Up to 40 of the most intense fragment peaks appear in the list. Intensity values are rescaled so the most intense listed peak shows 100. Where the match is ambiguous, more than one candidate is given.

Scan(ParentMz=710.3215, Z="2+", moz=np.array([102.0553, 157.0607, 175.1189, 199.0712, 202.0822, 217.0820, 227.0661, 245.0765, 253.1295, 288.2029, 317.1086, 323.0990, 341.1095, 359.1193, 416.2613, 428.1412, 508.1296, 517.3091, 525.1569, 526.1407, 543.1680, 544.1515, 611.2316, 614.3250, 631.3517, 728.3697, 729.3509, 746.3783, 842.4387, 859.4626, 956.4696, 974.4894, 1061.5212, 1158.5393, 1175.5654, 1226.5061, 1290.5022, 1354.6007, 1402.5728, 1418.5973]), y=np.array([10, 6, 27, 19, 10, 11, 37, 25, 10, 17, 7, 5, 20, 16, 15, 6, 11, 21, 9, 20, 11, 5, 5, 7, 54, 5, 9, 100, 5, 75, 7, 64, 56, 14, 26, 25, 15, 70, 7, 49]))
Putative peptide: [Acetyl]-SDNSDLDNTQIR
Est. probability: 0.90
Modified residues: acetylation on the N-terminus
Theoretical neutral mass: 1418.6274 Da
Mass error: +0.8 ppm
Explained intensity: 72%
Bonds covered: 10 of 11
Organism: Candidatus Nitrosocaldus
Observed mass: 1418.628 Da
Order not fixed by the main ion series: S1-D2
Fragment matches:
175.1189: y1
288.2029: y2
416.2613: y3
517.3091: y4
631.3517: y5
746.3783: y6
859.4626: y7
974.4894: y8
1061.5212: y9
1175.5654: y10
245.0765: b2
359.1193: b3
614.3250: y5-NH3
728.3697: y6-H2O
729.3509: y6-NH3
842.4387: y7-NH3
1158.5393: y10-NH3
227.0661: b2-H2O
341.1095: b3-H2O
428.1412: b4-H2O
543.1680: b5-H2O
544.1515: b5-NH3
102.0553: a1
217.0820: a2
202.0822: internal NS
317.1086: internal DNS

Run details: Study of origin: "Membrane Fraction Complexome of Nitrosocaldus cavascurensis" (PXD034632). The biological source of the sample is Candidatus Nitrosocaldus cavascurensis. Recorded for this sample: material: cell membrane fraction; medium: freshwater medium with 1 mM ammonium chloride and 1 mM pyruvate; setting: bioreactor batch culture at 68 °C, pH 7.0; extract: n-dodecyl-beta-D-maltoside solubilized membrane proteins, blue-native PAGE gel bands. Peptides were generated by digestion with trypsin. MS used: Q Exactive HF. Where isotope peaks gave a fragment's charge, it was converted to its singly charged m/z.